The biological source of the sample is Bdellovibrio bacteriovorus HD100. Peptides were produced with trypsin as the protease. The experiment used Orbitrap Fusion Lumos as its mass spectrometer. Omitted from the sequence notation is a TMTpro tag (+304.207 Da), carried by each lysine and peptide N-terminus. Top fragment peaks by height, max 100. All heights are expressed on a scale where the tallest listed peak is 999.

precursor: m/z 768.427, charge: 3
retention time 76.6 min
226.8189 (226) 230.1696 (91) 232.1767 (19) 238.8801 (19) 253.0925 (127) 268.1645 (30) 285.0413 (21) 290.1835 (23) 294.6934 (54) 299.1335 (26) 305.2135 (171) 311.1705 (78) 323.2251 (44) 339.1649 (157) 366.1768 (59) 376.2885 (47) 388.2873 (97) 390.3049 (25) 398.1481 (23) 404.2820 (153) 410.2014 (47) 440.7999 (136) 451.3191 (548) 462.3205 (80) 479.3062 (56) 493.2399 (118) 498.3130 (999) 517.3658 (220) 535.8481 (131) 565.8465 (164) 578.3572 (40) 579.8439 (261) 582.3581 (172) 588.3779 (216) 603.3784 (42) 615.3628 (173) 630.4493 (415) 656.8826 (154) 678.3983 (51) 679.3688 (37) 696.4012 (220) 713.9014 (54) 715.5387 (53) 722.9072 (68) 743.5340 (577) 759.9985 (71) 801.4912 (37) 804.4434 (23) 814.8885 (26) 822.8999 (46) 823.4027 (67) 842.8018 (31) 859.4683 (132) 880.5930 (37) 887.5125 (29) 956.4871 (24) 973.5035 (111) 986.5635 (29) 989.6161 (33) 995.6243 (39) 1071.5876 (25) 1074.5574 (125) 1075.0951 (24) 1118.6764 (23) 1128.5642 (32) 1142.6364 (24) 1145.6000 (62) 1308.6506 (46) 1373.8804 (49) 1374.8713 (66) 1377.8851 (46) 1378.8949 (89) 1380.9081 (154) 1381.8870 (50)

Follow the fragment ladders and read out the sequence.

The 3+ precursor at m/z 768.427 corresponds to a neutral mass of 2302.259 Da.

The y ions, taken from the C-terminus, build up from water plus a proton (19.018):
y1 451.3191: +432.3013 = K(+304.21)
y2 582.3581: +131.0390 = M
y3 696.4012: +114.0431 = N
y4 859.4683: +163.0671 = Y
y5 973.5035: +114.0352 = N
y6 1074.5574: +101.0539 = T
y7 1145.6000: +71.0426 = A
y8 1308.6506: +163.0506 = Y
From the last y ion to the intact peptide (MH+): 994.62 = a stretch that the mass alone does not identify

Series: b; read from: N-terminus; start: a proton (1.007):
b1 404.2820: +403.2747 = V with the terminal +304.21
b2 517.3658: +113.0838 = L/I
b3 630.4493: +113.0835 = L/I
b4 743.5340: +113.0847 = L/I
b5 880.5930: +137.0590 = H
b6 995.6243: +115.0313 = D

matched_peptide = VLLLHDYATNYNMK; calculated_mass = 2302.264 Da. Telling L from I takes more than these masses.

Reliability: near certain
Marked peaks: int HD at 253.09, tag ion at 305.21, int LHD at 366.18, a1 at 376.29, b1 at 404.28, b5 2+ at 440.80, y1 at 451.32, b6 2+ at 498.31, b2 at 517.37, b7 2+ at 579.84, y2 at 582.36, b8 2+ at 615.36, b3 at 630.45, b9-H2O 2+ at 656.88, y3-NH3 at 679.37, y3 at 696.40, b10-H2O 2+ at 713.90, a4 at 715.54, b10 2+ at 722.91, b4 at 743.53, b11 2+ at 804.44, y4 at 859.47, b5 at 880.59, y5-NH3 at 956.49, y5 at 973.50, b6 at 995.62, y6 at 1074.56, y7-NH3 at 1128.56, y7 at 1145.60, y8 at 1308.65